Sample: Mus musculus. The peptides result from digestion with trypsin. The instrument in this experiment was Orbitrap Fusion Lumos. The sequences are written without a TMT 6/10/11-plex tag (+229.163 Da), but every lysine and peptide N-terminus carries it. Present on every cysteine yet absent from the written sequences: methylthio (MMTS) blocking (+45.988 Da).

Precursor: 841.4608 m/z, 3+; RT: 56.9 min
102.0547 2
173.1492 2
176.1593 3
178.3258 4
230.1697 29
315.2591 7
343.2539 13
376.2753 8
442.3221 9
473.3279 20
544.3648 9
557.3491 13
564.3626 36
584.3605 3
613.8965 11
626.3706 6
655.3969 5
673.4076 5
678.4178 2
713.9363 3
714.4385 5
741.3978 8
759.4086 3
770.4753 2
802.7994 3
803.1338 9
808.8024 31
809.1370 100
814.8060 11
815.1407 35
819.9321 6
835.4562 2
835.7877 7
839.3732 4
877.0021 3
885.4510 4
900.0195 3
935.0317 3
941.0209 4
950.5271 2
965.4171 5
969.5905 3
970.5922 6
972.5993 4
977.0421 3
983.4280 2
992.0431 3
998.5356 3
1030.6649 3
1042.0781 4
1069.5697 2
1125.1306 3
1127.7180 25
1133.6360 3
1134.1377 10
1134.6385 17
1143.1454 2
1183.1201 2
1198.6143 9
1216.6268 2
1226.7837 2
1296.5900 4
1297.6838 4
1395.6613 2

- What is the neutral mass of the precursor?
  The m/z less the proton mass (1.00728), all multiplied by 3, is 2521.361 Da.

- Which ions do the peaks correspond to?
  376.2753 y1 | 473.3279 y2 | 544.3648 y3 | 673.4076 y4 | 1030.6649 y5 | 1127.7180 y6 | 564.3626 y6(2+) | 1226.7837 y7 | 613.8965 y7(2+) | 678.4178 y8(2+) | 713.9363 y9(2+) | 770.4753 y10(2+) | 900.0195 y13(2+) | 343.2539 b1 | 442.3221 b2 | 557.3491 b3 | 839.3732 b5 | 983.4280 b7 | 1296.5900 b10 | 1395.6613 b11 | 655.3969 y4-18 | 992.0431 y15-98(2+) | 626.3706 b4-98 | 741.3978 b5-98 | 885.4510 b7-98 | 965.4171 b7-18 | 998.5356 b8-98 | 1069.5697 b9-98 | 1198.6143 b10-98 | 1297.6838 b11-98 | 941.0209 b14-98(2+) | 315.2591 a1 | 808.8024 precursor-98(3+) | 835.4562 precursor-18(3+) | 835.7877 precursor-17(3+) | 584.3605 internal PKE | 102.0547 imm(E) | 230.1697 intact tag | 714.4385 y9(2+)+i

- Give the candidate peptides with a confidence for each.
  LVDS(+79.97)DGSLAEVPKEAPK [confident]

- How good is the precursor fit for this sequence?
  Error -1.7 ppm vs. calculated m/z 841.4623.

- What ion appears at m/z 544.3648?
  Identity of m/z 544.3648: y3 - the last 3 residues (APK), charge 1+.